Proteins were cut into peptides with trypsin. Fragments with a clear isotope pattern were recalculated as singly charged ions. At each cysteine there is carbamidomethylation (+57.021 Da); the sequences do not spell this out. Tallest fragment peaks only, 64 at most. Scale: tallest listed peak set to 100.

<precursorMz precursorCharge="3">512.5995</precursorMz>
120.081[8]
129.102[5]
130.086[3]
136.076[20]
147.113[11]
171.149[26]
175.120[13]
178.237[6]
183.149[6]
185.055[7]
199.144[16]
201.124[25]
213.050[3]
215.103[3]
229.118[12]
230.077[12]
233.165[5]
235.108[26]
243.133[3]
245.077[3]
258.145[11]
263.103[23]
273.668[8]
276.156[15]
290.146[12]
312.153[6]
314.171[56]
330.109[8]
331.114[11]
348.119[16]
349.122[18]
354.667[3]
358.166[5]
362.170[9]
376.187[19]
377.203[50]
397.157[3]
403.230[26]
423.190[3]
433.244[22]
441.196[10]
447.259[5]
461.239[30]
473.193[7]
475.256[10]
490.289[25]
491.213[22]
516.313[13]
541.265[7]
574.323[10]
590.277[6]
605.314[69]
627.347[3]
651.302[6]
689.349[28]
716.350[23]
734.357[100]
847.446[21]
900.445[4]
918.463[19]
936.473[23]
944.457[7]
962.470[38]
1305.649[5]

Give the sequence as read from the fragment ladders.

The precursor at m/z 512.5995 with charge 3+ has a neutral mass of 1534.777 Da.

y series from the C-terminal end, starting value H2O + H+ (19.018):
y1 147.113: +128.095 = K
y2 276.156: +129.043 = E
y3 377.203: +101.047 = T
y4 490.289: +113.086 = L/I
y5 605.314: +115.025 = D
y6 734.357: +129.043 = E
y7 847.446: +113.089 = L/I
y8 962.470: +115.024 = D
Final y -> MH+: 573.31 = an unread stretch

With a proton (1.007) as the starting point, the b ladder from the N-terminus reads:
b2 199.144: +198.137 = a mass that would fit V + V
b3 314.171: +115.027 = D
b4 461.239: +147.068 = F
b5 574.323: +113.084 = L/I
b6 689.349: +115.026 = D

Partial sequence: [198.137]DFLDLEDLTEK. Mass does not tell L from I, so L stands for either.

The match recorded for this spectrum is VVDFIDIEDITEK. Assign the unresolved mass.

- VV: calculated 198.137, observed 198.137
Its calculated mass is 1534.777 Da, and the precursor gives 1534.777.

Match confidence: confident, 99%
Fragment annotation: 734.357: y6, 605.314: y5, 314.171: b3, 377.203: y3, 962.470: y8, 461.239: b4, 689.349: b6, 171.149: a2, 235.108: int DF-CO, 490.289: y4, 201.124: int ID-CO, 716.350: y6-H2O, 263.103: int DF, 433.244: a4, 491.213: int DFID, 847.446: y7, 376.187: int DFI, 199.144: b2, 276.156: y2, 229.118: int ID, 147.113: y1, 258.145: y2-H2O, 475.256: int VDFI, 574.323: b5, 362.170: int VDF, 120.081: immonium F, 944.457: y8-H2O, 129.102: y1-H2O, 245.077: int ED, 215.103: int VD, 243.133: int IE, 130.086: y1-NH3